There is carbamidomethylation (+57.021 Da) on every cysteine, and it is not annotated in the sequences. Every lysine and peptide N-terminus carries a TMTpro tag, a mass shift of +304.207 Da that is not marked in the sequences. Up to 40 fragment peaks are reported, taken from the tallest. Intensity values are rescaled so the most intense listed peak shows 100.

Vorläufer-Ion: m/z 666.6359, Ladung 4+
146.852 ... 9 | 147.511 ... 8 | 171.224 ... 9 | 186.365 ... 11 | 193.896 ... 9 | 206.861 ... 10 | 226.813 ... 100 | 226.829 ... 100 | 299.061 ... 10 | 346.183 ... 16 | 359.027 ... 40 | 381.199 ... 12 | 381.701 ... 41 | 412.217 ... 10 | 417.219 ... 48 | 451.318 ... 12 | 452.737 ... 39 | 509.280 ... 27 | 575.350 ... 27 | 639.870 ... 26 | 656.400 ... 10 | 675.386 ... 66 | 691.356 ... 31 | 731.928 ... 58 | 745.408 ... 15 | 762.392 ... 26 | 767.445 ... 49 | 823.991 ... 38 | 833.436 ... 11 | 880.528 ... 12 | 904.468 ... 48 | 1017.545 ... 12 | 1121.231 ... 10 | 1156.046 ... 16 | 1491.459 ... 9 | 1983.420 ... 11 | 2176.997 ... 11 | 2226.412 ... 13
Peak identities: 451.32 is y1+ +K | 575.35 is y8++ | 639.87 is y9++ +E | 675.39 is y10++ +A | 731.93 is y11++ +I | 767.45 is y12++ +A | 823.99 is y13++ +L | 880.53 is y14++ +I | 691.36 is b4+ | 762.39 is b5+ +A | 833.44 is b6+ +A | 904.47 is b7+ +A | 1017.55 is b8+ +I
ID: AEGQ[+0.9840]AAAILAIAEASAEALRK, probability 95%
PTMs: deamidation on Q4
Calculated mass: 2662.5151 Da
Share of listed intensity explained: 41%
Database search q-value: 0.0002
Protein: Putative membrane protein with protease subunit (Bd2675, Q6MJU3)
Order not shown by the fragments: A1-Q4, A14-R20

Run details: Proteins were cut into peptides with trypsin. Mass spectrometer used: Orbitrap Fusion Lumos.